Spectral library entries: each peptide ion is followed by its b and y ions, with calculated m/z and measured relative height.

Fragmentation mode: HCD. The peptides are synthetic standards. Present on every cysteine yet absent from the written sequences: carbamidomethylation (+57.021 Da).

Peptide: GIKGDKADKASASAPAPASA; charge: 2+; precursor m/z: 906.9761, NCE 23
* m/z:345.1768 height:1000 label:y(4)+
* m/z:734.8914 height:1000 label:b(16)++
* m/z:513.2667 height:800 label:y(6)+
* m/z:818.9363 height:600 label:b(18)++
* m/z:862.4523 height:600 label:b(19)++
* m/z:1300.6855 height:600 label:b(14)+
* m/z:1468.7754 height:400 label:b(16)+

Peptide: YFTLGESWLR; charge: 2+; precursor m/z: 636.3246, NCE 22
* m/z:961.5101 height:1000 label:y(8)+
* m/z:747.3784 height:950 label:y(6)+
* m/z:311.1390 height:710 label:b(2)+
* m/z:412.1867 height:450 label:b(3)+
* m/z:860.4625 height:340 label:y(7)+
* m/z:481.2587 height:190 label:y(8)++
* m/z:561.3143 height:160 label:y(4)+
* m/z:690.3569 height:150 label:y(5)+
* m/z:525.2708 height:90 label:b(4)+
* m/z:175.1190 height:80 label:y(1)+
* m/z:554.7929 height:80 label:y(9)++
* m/z:288.2030 height:50 label:y(2)+
* m/z:474.2823 height:50 label:y(3)+
* m/z:1108.5786 height:50 label:y(9)+
* m/z:582.2922 height:40 label:b(5)+
* m/z:711.3348 height:30 label:b(6)+
* m/z:430.7349 height:10 label:y(7)++
* m/z:798.3668 height:10 label:b(7)+

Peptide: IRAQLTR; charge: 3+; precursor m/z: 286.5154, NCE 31
* m/z:276.1666 height:1000 label:y(2)+
* m/z:175.1190 height:650 label:y(1)+
* m/z:372.7274 height:630 label:y(6)++
* m/z:270.1924 height:430 label:b(2)+
* m/z:389.2507 height:420 label:y(3)+
* m/z:469.2881 height:290 label:b(4)+
* m/z:341.2296 height:150 label:b(3)+
* m/z:588.3464 height:100 label:y(5)+
* m/z:135.5999 height:50 label:b(2)++

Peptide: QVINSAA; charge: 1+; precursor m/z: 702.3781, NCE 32
* m/z:228.1343 height:1000 label:b(2)+
* m/z:341.2183 height:270 label:b(3)+
* m/z:455.2613 height:110 label:b(4)+
* m/z:248.1241 height:100 label:y(3)+
* m/z:475.2511 height:90 label:y(5)+
* m/z:542.2933 height:80 label:b(5)+
* m/z:362.1670 height:70 label:y(4)+

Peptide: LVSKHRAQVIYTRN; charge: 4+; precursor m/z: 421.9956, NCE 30
* m/z:553.2729 height:1000 label:y(4)+
* m/z:460.7749 height:490 label:b(8)++
* m/z:510.3091 height:470 label:b(9)++
* m/z:629.3442 height:310 label:y(10)++
* m/z:491.6075 height:200 label:y(12)+++
* m/z:524.6304 height:180 label:y(13)+++
* m/z:666.3569 height:140 label:y(5)+
* m/z:213.1598 height:110 label:b(2)+
* m/z:736.9077 height:90 label:y(12)++
* m/z:693.3917 height:60 label:y(11)++
* m/z:307.5190 height:40 label:b(8)+++
* m/z:560.8147 height:40 label:y(9)++
* m/z:419.8985 height:30 label:y(10)+++
* m/z:462.5969 height:30 label:y(11)+++
* m/z:920.5425 height:30 label:b(8)+
* m/z:277.1401 height:20 label:y(4)++
* m/z:396.7456 height:20 label:b(7)++
* m/z:566.8511 height:20 label:b(10)++
* m/z:765.4254 height:20 label:y(6)+
* m/z:300.1918 height:10 label:b(3)+
* m/z:340.5418 height:10 label:b(9)+++
* m/z:964.5211 height:10 label:y(8)+

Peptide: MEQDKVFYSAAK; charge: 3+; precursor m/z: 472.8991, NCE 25
* m/z:643.3248 height:1000 label:y(11)++
* m/z:578.8035 height:510 label:y(10)++
* m/z:686.3508 height:360 label:y(6)+
* m/z:539.2824 height:350 label:y(5)+
* m/z:261.0904 height:290 label:b(2)+
* m/z:376.2191 height:230 label:y(4)+
* m/z:514.7742 height:130 label:y(9)++
* m/z:147.1128 height:90 label:y(1)+
* m/z:731.3392 height:90 label:b(6)+
* m/z:785.4192 height:90 label:y(7)+
* m/z:632.2708 height:80 label:b(5)+
* m/z:218.1499 height:70 label:y(2)+
* m/z:343.6790 height:60 label:y(6)++
* m/z:289.1870 height:50 label:y(3)+
* m/z:504.1759 height:50 label:b(4)+
* m/z:270.1448 height:40 label:y(5)++
* m/z:389.1489 height:40 label:b(3)+
* m/z:457.2607 height:40 label:y(8)++
* m/z:878.4077 height:40 label:b(7)+
* m/z:366.1733 height:30 label:b(6)++
* m/z:393.2133 height:30 label:y(7)++
* m/z:1028.5411 height:30 label:y(9)+
* m/z:439.7075 height:20 label:b(7)++
* m/z:913.5142 height:20 label:y(8)+
* m/z:316.6391 height:10 label:b(5)++

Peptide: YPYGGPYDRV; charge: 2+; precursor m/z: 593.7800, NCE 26
* m/z:512.2484 height:1000 label:y(9)++
* m/z:926.4366 height:480 label:y(8)+
* m/z:763.3734 height:470 label:y(7)+
* m/z:261.1234 height:250 label:b(2)+
* m/z:706.3519 height:130 label:y(6)+
* m/z:649.3304 height:110 label:y(5)+
* m/z:463.7220 height:90 label:y(8)++
* m/z:1023.4894 height:90 label:y(9)+
* m/z:424.1867 height:70 label:b(3)+
* m/z:274.1874 height:50 label:y(2)+
* m/z:481.2082 height:40 label:b(4)+
* m/z:538.2296 height:30 label:b(5)+
* m/z:325.1689 height:20 label:y(5)++
* m/z:353.6796 height:20 label:y(6)++
* m/z:535.2405 height:20 label:b(9)++
* m/z:913.3727 height:20 label:b(8)+

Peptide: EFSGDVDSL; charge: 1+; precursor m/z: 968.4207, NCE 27
* m/z:536.1987 height:1000 label:b(5)+
* m/z:635.2672 height:1000 label:b(6)+
* m/z:750.2941 height:611 label:b(7)+
* m/z:692.3098 height:500 label:y(7)+
* m/z:837.3261 height:361 label:b(8)+
* m/z:277.1183 height:333 label:b(2)+
* m/z:219.1339 height:167 label:y(2)+
* m/z:334.1609 height:167 label:y(3)+
* m/z:364.1503 height:167 label:b(3)+
* m/z:433.2293 height:167 label:y(4)+
* m/z:605.2777 height:139 label:y(6)+
* m/z:548.2562 height:83 label:y(5)+
* m/z:421.1718 height:56 label:b(4)+
* m/z:839.3781 height:56 label:y(8)+

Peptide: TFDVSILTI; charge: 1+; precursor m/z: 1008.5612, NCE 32
* m/z:364.1503 height:1000 label:b(3)+
* m/z:249.1234 height:270 label:b(2)+
* m/z:550.2507 height:150 label:b(5)+
* m/z:463.2187 height:120 label:b(4)+
* m/z:233.1496 height:110 label:y(2)+
* m/z:663.3348 height:50 label:b(6)+
* m/z:346.2336 height:20 label:y(3)+
* m/z:776.4189 height:20 label:b(7)+

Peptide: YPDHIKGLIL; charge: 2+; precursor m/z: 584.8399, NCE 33
* m/z:924.4938 height:1000 label:b(8)+
* m/z:503.3082 height:610 label:y(9)++
* m/z:245.1860 height:430 label:y(2)+
* m/z:462.7505 height:390 label:b(8)++
* m/z:626.2933 height:380 label:b(5)+
* m/z:519.2925 height:350 label:b(9)++
* m/z:132.1019 height:310 label:y(1)+
* m/z:543.3865 height:290 label:y(5)+
* m/z:811.4097 height:260 label:b(7)+
* m/z:513.2092 height:250 label:b(4)+
* m/z:754.3882 height:230 label:b(6)+
* m/z:908.5564 height:200 label:y(8)+
* m/z:397.2683 height:180 label:y(7)++
* m/z:793.5294 height:180 label:y(7)+
* m/z:656.4705 height:160 label:y(6)+
* m/z:1037.5779 height:140 label:b(9)+
* m/z:376.1503 height:130 label:b(3)+
* m/z:261.1234 height:120 label:b(2)+
* m/z:1005.6091 height:120 label:y(9)+
* m/z:406.2085 height:80 label:b(7)++
* m/z:454.7818 height:80 label:y(8)++
* m/z:377.6978 height:50 label:b(6)++

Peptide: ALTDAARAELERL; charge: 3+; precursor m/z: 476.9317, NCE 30
* m/z:622.8333 height:1000 label:y(11)++
* m/z:514.7960 height:260 label:y(9)++
* m/z:572.3094 height:220 label:y(10)++
* m/z:185.1284 height:130 label:b(2)+
* m/z:679.3754 height:50 label:y(12)++
* m/z:132.1019 height:40 label:y(1)+
* m/z:479.2774 height:40 label:y(8)++
* m/z:288.2030 height:20 label:y(2)+
* m/z:530.3297 height:20 label:y(4)+
* m/z:730.4094 height:10 label:y(6)+